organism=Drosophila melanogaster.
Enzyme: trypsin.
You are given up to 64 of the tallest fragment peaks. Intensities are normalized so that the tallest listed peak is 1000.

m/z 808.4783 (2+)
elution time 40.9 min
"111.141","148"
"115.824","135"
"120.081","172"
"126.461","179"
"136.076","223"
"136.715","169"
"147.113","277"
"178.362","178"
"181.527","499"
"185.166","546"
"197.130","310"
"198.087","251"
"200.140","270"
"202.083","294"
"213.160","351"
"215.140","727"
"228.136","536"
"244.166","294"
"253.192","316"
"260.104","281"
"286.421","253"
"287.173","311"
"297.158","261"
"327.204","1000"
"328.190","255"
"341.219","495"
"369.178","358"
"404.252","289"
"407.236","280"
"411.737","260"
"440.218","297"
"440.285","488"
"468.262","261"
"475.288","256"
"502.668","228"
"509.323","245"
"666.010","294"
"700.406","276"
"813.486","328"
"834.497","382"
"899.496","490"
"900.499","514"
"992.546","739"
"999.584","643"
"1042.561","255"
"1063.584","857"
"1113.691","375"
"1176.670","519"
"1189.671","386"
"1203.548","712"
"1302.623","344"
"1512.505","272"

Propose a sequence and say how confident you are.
{"VINLLASAM(ox)LVAGTVK": 0.99}

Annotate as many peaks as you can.
327.204: b3, 1063.584: y11, 992.546: y10, 999.584: y11-CH4SO, 185.166: a2, 228.136: VAG internal, 1176.670: y12, 341.219: INL internal, 440.285: b4, 213.160: b2, 404.252: y4, 147.113: y1, 475.288: y5

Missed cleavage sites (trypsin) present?
No site was missed.

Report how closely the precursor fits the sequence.
The theoretical m/z is 808.4762, which gives an error of +2.6 ppm.